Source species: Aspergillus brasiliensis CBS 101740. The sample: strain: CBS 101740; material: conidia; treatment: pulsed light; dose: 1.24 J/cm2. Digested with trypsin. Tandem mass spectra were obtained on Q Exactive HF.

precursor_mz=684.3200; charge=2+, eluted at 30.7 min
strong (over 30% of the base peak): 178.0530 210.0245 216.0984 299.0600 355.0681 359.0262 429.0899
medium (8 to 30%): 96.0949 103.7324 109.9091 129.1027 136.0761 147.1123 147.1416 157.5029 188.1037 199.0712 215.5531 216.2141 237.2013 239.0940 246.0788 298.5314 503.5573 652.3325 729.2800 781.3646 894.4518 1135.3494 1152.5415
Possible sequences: {"TNEELEEQTFK": 0.99}
Theoretical neutral mass: 1366.6252 Da | Precursor mass error: +0.2 ppm | Share of listed intensity explained: 26% | Bonds covered: 5 of 10 | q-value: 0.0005 | From protein: Uncharacterized protein (ASPBRDRAFT_133784, A0A1L9U927) | Position in protein: 124-134 | Organism: Aspergillus brasiliensis | Precursor neutral mass: 1366.625 Da | Residues the ladder does not order: T1-N2, E7-F10
Fragment assignments:
147.11: y1
652.33: y5
781.36: y6
894.45: y7
1152.54: y9
216.10: b2
129.10: y1-H2O
199.07: b2-NH3
188.10: a2